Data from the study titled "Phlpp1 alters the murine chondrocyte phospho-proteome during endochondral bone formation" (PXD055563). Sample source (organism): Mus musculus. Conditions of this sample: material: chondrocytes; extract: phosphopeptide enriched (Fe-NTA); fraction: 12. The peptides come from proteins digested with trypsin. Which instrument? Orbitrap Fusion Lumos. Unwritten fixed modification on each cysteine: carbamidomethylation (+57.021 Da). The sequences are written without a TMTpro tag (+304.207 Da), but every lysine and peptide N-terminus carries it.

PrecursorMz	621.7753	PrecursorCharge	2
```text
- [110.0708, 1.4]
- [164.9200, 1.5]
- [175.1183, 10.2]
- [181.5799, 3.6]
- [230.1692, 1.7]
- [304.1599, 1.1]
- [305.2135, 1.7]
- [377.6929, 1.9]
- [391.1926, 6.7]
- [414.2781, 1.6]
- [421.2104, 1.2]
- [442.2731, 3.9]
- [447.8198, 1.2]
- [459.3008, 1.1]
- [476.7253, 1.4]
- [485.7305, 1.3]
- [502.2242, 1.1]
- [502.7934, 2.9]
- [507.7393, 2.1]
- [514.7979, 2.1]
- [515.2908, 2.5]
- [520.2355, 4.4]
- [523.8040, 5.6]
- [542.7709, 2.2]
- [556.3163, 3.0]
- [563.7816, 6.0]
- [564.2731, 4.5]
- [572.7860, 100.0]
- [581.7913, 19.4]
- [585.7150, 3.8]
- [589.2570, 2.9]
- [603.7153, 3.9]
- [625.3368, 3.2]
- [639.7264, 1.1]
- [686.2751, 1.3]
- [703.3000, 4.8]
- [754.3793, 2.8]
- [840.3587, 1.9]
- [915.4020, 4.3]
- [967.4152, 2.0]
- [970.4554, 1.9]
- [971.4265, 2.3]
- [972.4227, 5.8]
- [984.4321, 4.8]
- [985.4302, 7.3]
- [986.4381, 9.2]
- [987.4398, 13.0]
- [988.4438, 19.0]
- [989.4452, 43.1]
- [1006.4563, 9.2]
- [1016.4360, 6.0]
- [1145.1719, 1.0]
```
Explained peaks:
175.1183,y(1)
304.1599,y(2)
391.1926,y(3)
520.2355,y(4)
442.2731,b(1)
556.3163,b(2)
502.2242,y(4)-H2O
589.2570,y(5)-H3PO4
703.3000,y(6)-H3PO4
625.3368,b(3)-H3PO4
754.3793,b(4)-H3PO4
377.6929,b(4)-H3PO4++
421.2104,b(5)-H3PO4++
970.4554,b(6)-H3PO4
485.7305,b(6)-H3PO4++
414.2781,a(1)
572.7860,precursor-H3PO4++
110.0708,immonium H
305.2135,cleaved tag
Rank 1: HNS[+79.9663]ESER
Probability correct: 0.99
Competing matches: n/a
PTMs: phosphorylation on S3
Molecular formula: C40[13C]7H77N14[15N]2O21P
Monoisotopic mass: 1241.5362 Da
Mass error: -0.2 ppm
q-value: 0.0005
Observed mass: 1241.536 Da
Residues whose order the peaks leave open: none